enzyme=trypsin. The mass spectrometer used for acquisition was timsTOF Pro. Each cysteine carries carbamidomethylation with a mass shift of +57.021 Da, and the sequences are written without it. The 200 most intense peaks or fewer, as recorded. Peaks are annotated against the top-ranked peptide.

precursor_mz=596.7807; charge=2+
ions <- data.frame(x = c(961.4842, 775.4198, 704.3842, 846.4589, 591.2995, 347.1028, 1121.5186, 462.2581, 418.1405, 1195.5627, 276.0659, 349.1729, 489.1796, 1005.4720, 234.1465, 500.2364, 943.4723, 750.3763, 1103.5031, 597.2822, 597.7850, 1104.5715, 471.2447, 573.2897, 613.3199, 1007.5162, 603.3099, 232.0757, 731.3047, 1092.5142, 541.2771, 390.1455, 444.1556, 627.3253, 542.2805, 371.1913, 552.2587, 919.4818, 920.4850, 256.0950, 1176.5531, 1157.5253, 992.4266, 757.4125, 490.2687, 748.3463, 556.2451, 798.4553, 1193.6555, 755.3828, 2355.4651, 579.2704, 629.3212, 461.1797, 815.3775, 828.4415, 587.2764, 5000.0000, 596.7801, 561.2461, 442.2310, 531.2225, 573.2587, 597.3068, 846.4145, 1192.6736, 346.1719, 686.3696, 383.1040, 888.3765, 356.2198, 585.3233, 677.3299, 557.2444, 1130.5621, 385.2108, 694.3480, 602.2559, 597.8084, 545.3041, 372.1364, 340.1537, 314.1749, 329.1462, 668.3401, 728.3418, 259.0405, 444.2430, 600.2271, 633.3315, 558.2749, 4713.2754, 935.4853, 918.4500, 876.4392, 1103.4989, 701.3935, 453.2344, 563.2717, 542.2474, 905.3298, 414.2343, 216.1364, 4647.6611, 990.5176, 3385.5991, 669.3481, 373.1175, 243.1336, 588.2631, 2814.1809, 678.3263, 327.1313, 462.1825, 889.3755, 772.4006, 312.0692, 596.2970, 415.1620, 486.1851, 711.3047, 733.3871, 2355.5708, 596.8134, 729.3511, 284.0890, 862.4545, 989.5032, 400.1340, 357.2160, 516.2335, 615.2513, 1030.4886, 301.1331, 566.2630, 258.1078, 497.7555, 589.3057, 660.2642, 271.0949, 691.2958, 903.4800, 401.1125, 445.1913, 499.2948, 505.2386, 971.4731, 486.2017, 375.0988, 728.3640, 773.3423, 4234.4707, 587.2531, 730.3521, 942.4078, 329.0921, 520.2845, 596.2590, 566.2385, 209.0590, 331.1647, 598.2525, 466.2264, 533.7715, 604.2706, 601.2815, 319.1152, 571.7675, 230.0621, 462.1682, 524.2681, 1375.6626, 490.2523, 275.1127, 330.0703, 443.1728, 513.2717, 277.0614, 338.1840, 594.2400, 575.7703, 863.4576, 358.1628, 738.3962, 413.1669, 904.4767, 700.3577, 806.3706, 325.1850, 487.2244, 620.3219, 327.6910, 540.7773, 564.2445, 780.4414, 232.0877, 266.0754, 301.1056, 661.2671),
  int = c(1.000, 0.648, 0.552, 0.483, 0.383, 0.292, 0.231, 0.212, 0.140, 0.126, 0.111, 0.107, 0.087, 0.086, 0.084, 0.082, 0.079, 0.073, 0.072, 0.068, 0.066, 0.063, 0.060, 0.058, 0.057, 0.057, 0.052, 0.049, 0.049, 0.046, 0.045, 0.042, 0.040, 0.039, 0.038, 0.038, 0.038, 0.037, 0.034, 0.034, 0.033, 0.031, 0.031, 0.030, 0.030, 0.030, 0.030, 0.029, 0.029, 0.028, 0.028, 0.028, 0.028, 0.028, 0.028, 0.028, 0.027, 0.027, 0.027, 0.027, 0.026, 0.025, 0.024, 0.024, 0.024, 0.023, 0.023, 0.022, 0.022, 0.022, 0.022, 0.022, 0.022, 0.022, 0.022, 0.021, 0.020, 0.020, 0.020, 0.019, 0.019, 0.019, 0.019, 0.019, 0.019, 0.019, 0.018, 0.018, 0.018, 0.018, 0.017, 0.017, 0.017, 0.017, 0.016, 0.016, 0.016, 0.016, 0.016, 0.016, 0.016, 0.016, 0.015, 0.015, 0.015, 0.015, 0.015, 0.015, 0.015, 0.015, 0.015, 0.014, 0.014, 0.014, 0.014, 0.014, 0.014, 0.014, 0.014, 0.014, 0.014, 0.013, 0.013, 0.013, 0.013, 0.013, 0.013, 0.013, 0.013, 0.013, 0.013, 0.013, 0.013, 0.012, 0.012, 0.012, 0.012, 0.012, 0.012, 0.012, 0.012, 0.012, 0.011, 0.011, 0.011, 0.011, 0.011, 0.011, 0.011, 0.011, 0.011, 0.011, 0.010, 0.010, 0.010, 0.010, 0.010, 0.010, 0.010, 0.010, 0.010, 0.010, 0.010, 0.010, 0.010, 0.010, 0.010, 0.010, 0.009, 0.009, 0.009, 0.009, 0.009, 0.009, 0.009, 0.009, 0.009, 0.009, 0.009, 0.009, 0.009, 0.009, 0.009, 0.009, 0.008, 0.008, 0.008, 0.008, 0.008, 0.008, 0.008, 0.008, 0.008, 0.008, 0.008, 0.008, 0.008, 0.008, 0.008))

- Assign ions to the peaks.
  * 234.1465 = y2
* 349.1729 = y3
* 462.2581 = y4
* 591.2995 = y5
* 704.3842 = y6
* 775.4198 = y7
* 846.4589 = y8
* 961.4842 = y9
* 1121.5186 = y10
* 232.0757 = b2
* 347.1028 = b3
* 418.1405 = b4
* 489.1796 = b5
* 602.2559 = b6
* 731.3047 = b7
* 216.1364 = y2-H2O
* 331.1647 = y3-H2O
* 444.2430 = y4-H2O
* 573.2897 = y5-H2O
* 686.3696 = y6-H2O
* 757.4125 = y7-H2O
* 828.4415 = y8-H2O
* 943.4723 = y9-H2O
* 1103.5031 = y10-H2O
* 552.2587 = y10-H2O²⁺
* 329.0921 = b3-H2O
* 400.1340 = b4-H2O
* 390.1455 = a4
* 461.1797 = a5
* 588.2631 = parent-NH3²⁺
* 596.7801 = parent²⁺
* 243.1336 = internal LE
* 258.1078 = internal DAA
* 276.0659 = internal CD
* 340.1537 = internal ELD-H2O
* 356.2198 = internal LEL
* 358.1628 = internal ELD
* 371.1913 = internal DAAL
* 385.2108 = internal AALE
* 445.1913 = internal ELDS
* 471.2447 = internal LELD
* 462.1825 = a5 isotope

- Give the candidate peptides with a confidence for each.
  ACDAALELDSK (confidence 0.99)